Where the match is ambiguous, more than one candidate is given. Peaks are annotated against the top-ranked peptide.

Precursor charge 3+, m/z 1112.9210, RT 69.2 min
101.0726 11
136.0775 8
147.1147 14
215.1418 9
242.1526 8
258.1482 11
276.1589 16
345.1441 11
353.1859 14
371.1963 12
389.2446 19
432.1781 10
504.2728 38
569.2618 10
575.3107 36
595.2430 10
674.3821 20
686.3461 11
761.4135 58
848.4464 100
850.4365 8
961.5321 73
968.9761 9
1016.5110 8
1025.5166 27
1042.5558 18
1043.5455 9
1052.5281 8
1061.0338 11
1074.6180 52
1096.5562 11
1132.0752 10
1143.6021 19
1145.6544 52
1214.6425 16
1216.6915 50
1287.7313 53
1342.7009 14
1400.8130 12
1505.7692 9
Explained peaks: {"101.07": "immonium Q", "136.08": "immonium Y", "147.11": "y1", "215.14": "a2", "242.15": "int IQ", "258.15": "y2-H2O", "276.16": "y2", "345.14": "int QSE", "353.19": "b3-H2O", "371.20": "b3", "389.24": "y3", "432.18": "int SSEQ", "504.27": "y4", "569.26": "b5-H2O", "575.31": "y5", "674.38": "y6", "686.35": "b6", "761.41": "y7", "848.45": "y8", "961.53": "y9", "968.98": "b17^2", "1016.51": "b18-H2O^2", "1025.52": "b18^2", "1042.56": "b9", "1052.53": "b19-NH3^2", "1061.03": "b19^2", "1074.62": "y10", "1096.56": "b20^2", "1132.08": "b21^2", "1143.60": "b10", "1145.65": "y11", "1214.64": "b11", "1216.69": "y12", "1287.73": "y13", "1342.70": "b12", "1400.81": "y14", "1505.77": "b13"}
Peptide candidates: {"EIQSEVDKLTAQYSSEQLAAALLSSVADLEK": "secure, 99%"}
Modifications: none
Error: +12.8 ppm
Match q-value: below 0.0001
Measured neutral mass: 3335.741 Da

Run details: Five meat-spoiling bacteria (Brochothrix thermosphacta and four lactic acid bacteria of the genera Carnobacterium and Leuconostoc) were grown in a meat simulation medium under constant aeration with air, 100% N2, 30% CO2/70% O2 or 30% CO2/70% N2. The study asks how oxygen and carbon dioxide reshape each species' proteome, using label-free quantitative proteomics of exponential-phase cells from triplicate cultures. Experimental condition: material: bacterial cells; medium: meat simulation medium; time: exponential growth phase. The digest was prepared with trypsin. Note that the data were acquired on Q Exactive HF-X with HCD fragmentation.